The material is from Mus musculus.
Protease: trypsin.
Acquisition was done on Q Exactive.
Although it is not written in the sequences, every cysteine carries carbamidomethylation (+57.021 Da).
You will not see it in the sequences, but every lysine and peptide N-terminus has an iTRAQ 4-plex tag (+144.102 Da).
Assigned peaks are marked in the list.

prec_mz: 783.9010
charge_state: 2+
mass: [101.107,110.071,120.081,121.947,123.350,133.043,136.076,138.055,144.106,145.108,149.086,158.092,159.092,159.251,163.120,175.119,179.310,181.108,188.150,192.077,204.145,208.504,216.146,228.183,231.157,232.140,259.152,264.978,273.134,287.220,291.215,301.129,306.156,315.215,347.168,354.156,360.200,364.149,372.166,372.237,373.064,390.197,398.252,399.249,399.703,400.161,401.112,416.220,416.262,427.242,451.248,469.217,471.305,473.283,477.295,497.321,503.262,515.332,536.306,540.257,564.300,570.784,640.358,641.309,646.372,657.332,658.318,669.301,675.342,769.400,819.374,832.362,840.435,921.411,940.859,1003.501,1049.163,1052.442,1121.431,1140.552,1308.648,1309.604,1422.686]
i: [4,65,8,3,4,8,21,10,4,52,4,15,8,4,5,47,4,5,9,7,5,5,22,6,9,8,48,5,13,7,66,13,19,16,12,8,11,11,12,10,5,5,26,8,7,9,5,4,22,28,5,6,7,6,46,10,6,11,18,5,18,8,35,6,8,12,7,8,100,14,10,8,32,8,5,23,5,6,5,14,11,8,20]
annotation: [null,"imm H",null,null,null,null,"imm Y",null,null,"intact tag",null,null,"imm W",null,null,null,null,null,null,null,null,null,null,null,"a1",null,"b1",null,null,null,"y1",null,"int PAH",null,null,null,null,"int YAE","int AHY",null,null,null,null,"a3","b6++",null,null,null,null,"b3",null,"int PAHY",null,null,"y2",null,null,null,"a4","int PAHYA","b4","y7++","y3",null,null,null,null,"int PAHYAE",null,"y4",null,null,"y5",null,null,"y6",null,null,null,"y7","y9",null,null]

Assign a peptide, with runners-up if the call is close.
NPAHYAEYWK
Est. probability: 99%
Competing matches: none

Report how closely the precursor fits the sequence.
The calculated m/z equals 783.9008; accordingly, the error equals +0.3 ppm.